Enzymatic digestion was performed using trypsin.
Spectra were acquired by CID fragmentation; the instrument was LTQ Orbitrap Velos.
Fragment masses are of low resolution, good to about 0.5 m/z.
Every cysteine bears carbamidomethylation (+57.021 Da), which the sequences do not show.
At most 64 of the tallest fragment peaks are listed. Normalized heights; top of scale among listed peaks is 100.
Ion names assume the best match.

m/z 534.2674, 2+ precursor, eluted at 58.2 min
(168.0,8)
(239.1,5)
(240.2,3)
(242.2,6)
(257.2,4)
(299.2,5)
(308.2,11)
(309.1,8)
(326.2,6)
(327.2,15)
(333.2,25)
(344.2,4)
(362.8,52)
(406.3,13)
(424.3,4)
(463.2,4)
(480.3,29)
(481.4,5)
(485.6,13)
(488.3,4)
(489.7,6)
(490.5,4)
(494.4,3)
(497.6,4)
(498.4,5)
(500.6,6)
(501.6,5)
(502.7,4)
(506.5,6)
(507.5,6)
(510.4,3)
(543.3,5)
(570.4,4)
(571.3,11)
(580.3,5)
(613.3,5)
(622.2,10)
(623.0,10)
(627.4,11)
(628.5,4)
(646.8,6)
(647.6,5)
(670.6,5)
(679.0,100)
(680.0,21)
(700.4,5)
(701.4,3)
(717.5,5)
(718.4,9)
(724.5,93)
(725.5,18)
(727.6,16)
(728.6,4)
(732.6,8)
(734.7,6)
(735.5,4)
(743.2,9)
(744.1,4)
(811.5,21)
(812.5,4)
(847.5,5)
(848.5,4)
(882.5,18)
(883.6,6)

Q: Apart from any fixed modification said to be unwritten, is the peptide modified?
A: No modification to report.

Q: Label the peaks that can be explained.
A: 333.2: y3 +SAR | 480.3: y4 +F | 627.4: y5 +F | 724.5: y6 +P | 362.8: y6^2 | 811.5: y7 +S | 406.3: y7^2 | 882.5: y8 +A | 257.2: b3 +QGA | 344.2: b4 +S | 735.5: b7 +PFF | 168.0: b2-18 | 239.1: b3-18 | 326.2: b4-18 | 327.2: b4-17 | 424.3: b5-17 | 570.4: b6-18 | 571.3: b6-17 | 717.5: b7-18 | 718.4: b7-17 | 481.4: y4 isotope | 628.5: y5 isotope | 725.5: y6 isotope | 812.5: y7 isotope | 883.6: y8 isotope

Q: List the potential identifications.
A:
1) QGASPFFSAR (99%)

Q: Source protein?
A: YbhB/YbcL family Raf kinase inhibitor-like protein (mhp434, Q600M1, Mesomycoplasma hyopneumoniae), residues 237 to 246.